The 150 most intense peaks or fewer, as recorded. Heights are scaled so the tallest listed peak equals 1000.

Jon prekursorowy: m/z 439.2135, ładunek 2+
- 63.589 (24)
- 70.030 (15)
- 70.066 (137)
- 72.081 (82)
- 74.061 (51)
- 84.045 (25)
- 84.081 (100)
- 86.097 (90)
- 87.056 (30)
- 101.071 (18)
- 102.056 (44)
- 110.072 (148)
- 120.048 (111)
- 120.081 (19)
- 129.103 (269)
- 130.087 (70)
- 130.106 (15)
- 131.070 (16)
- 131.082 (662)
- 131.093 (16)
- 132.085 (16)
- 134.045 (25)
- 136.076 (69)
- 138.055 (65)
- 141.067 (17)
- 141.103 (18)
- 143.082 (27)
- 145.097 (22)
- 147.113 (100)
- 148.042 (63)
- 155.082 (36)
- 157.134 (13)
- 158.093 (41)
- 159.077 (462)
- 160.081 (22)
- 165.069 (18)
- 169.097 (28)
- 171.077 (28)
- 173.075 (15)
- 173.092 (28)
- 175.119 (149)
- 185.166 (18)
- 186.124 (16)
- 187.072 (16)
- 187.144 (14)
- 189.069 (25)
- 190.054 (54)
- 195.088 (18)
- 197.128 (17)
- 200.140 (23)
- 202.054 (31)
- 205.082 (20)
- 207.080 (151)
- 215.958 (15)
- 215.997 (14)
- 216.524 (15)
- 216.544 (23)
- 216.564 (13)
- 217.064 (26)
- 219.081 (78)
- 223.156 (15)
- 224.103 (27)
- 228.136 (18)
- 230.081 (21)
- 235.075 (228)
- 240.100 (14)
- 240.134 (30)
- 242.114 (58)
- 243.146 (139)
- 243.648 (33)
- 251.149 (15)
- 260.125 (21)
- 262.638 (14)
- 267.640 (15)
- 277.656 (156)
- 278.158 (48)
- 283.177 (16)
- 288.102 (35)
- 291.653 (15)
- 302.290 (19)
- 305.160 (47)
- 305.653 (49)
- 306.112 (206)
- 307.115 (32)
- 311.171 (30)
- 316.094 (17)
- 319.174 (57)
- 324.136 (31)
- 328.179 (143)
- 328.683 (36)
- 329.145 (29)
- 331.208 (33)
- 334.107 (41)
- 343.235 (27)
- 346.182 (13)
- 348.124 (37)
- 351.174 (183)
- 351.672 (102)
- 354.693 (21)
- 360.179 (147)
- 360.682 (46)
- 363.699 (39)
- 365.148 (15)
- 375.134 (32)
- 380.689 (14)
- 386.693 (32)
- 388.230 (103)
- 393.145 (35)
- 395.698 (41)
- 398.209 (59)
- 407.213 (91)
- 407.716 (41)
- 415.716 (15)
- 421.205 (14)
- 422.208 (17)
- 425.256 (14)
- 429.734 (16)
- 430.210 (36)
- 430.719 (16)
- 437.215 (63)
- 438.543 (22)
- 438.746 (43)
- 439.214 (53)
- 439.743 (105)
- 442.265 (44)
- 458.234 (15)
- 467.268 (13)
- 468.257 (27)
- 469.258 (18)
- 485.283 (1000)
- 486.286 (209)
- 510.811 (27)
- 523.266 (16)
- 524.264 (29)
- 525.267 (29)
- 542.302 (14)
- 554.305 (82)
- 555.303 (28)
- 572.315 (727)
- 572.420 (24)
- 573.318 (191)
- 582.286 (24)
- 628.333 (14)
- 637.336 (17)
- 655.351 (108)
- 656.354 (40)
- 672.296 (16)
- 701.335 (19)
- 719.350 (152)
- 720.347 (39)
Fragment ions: 175.119 [y1], 331.208 [y3], 388.230 [y4], 485.283 [y5], 243.146 [y5++], 572.315 [y6], 719.350 [y7], 360.179 [y7++], 395.698 [y8++], 159.077 [b2], 306.112 [b3], 393.145 [b4], 158.093 [y1-NH3], 468.257 [y5-NH3], 554.305 [y6-H2O], 277.656 [y6-H2O++], 655.351 [y7-CH4SO], 701.335 [y7-H2O], 328.179 [y7-CH4SO++], 351.174 [y7-H2O++], 363.699 [y8-CH4SO++], 386.693 [y8-H2O++], 141.067 [b2-H2O], 242.114 [b3-CH4SO], 288.102 [b3-H2O], 329.145 [b4-CH4SO], 375.134 [b4-H2O], 131.082 [a2], 365.148 [a4], 407.213 [p-CH4SO++], 430.210 [p-H2O++], 439.214 [p++], 155.082 [internal PG], 207.080 [internal M[+15.9949]S-CO], 217.064 [internal M[+15.9949]S-H2O], 219.081 [internal AM[+15.9949]], 235.075 [internal M[+15.9949]S], 311.171 [internal PGGV], 70.066 [imm. P], 72.081 [imm. V], 132.085 [a2 13C], 160.081 [b2 13C], 243.648 [y5++ 13C], 278.158 [y6-H2O++ 13C], 307.115 [b3 13C], 328.683 [y7-CH4SO++ 13C], 351.672 [y7-H2O++ 13C], 360.682 [y7++ 13C], 407.716 [p-CH4SO++ 13C], 469.258 [y5-NH3 13C], 486.286 [y5 13C], 555.303 [y6-H2O 13C], 573.318 [y6 13C], 656.354 [y7-CH4SO 13C], 720.347 [y7 13C]
Leading candidate: SAM[+15.9949]SPGGVR (high, 99%)
Modifications: oxidation on M3
Formula: C34H60N12O13S
Explained intensity: 68%
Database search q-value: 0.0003
Protein match: Serine hydroxymethyltransferase (SHMT2, D8LFD6)
Species: Ectocarpus siliculosus
Neutral mass: 876.412 Da
Residues whose order the peaks leave open: G7-V8

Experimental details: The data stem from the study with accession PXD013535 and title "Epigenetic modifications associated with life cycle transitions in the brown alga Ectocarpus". Sampled organism(s): Ectocarpus siliculosus. Sample conditions: strain: Ec32; material: histones from isolated nuclei; extract: acid-extracted histones, SDS-PAGE gel band, protease digest. Peptides were generated by digestion with trypsin. Fragmentation was carried out by HCD, with Q Exactive HF-X as the instrument.